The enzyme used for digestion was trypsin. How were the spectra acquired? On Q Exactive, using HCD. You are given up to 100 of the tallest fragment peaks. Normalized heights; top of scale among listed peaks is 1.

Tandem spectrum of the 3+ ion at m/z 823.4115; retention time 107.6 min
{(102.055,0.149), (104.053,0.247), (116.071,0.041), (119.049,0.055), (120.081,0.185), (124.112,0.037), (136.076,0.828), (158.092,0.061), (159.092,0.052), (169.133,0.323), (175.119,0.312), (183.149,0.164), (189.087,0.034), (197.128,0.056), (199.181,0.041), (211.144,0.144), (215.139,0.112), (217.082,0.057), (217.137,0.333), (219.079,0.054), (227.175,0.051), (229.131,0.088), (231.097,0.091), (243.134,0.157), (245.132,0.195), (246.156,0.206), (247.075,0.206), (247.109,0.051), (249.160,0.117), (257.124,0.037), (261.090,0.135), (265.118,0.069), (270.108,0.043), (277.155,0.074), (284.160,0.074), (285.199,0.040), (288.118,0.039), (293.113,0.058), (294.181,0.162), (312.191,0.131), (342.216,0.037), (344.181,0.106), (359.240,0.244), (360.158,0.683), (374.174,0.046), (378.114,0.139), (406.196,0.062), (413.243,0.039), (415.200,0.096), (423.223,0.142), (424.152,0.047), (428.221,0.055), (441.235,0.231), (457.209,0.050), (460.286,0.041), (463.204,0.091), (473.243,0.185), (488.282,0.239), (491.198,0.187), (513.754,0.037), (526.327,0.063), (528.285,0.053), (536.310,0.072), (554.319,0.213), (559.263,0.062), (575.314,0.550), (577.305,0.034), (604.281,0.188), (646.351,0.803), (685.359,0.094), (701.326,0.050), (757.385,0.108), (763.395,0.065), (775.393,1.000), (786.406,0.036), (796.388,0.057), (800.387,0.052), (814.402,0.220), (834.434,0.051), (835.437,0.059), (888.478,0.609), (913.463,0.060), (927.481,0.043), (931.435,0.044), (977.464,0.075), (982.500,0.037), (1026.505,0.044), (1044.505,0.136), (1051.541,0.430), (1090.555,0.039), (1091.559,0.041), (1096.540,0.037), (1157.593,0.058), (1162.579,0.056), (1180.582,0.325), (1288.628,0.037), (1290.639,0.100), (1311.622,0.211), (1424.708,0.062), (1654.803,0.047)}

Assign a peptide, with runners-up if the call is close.
  LMDMLPLTELMEYLEASEIAR (99%)

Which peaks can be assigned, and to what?
y1 175.119, y2 246.156, y3 359.240, y4 488.282, y5 575.314, y6 646.351, y7 775.393, y8 888.478, y9 1051.541, y10 1180.582, y11 1311.622, y12 1424.708, y14 1654.803, b2 245.132, b3 360.158, b4 491.198, b5 604.281, b9 1044.505, b10 1157.593, b11 1288.628, y1-17 158.092, y2-17 229.131, y3-17 342.216, y7-18 757.385, y10-18 1162.579, b9-18 1026.505, a2 217.137, a4 463.204, int(LP-28) 183.149, int(SE-28) 189.087, int(LT-18) 197.128, int(LP) 211.144, int(LT) 215.139, int(SE) 217.082, int(MD-28) 219.079, int(TE) 231.097, int(EL) 243.134, int(MD) 247.075, int(YL-28) 249.160, int(ME) 261.090, int(EY-28) 265.118, int(EAS-18) 270.108, int(YL) 277.155, int(EAS) 288.118, int(EY) 293.113, int(PLT-18) 294.181, int(PLT) 312.191, int(LTE) 344.181, int(ELM) 374.174, int(MDM) 378.114, int(EYL) 406.196, int(MEY) 424.152, int(PLTE) 441.235, int(DMLP) 457.209, int(PLTEL) 554.319, int(PLTELM) 685.359, imm E 102.055, imm M 104.053, imm Y 136.076

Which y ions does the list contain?
y1, y2, y3, y4, y5, y6, y7, y8, y9, y10, y11, y12 and y14.

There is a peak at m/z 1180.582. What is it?
Identity of m/z 1180.582: y10 - the last 10 residues (EYLEASEIAR), charge 1+.